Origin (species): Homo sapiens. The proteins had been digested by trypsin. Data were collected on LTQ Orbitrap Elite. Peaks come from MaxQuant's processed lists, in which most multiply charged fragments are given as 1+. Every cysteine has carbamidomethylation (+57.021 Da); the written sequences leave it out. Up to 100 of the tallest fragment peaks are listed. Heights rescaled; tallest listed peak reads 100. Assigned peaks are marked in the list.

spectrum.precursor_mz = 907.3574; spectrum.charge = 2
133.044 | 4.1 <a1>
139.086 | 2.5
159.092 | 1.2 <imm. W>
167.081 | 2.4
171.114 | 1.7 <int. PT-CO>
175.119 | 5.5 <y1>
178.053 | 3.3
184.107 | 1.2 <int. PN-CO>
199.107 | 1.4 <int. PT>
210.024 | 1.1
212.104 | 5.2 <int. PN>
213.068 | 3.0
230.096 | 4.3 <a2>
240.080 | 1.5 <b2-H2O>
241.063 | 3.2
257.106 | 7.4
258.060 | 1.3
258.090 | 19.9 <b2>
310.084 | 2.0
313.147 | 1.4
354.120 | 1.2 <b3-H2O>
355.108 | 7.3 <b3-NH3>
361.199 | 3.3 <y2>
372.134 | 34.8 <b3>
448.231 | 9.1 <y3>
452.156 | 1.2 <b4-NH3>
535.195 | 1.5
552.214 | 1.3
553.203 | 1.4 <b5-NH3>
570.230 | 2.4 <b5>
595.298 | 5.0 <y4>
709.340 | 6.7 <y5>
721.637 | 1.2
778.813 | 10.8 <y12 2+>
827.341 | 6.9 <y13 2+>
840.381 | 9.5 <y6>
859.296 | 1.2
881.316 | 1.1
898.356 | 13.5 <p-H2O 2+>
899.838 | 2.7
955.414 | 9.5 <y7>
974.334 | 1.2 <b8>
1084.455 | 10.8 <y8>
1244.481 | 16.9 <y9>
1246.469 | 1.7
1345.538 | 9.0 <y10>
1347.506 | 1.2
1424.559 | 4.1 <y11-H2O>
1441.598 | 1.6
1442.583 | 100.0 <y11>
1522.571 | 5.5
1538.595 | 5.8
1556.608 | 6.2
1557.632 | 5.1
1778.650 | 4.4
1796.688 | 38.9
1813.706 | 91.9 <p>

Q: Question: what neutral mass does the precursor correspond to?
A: 1812.700 Da, which is the difference m/z − 1.00728 multiplied by 2.

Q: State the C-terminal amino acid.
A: Arginine [R].

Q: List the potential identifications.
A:
#1 CPNPTCEN(deam)MNFSWR (confidence 0.99)

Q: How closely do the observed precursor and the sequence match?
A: Expected m/z 907.3582; deviation -0.9 ppm.

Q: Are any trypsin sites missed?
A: Zero missed sites.

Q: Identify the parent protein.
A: RNA-binding protein FUS (FUS, P35637), residues 428 to 441.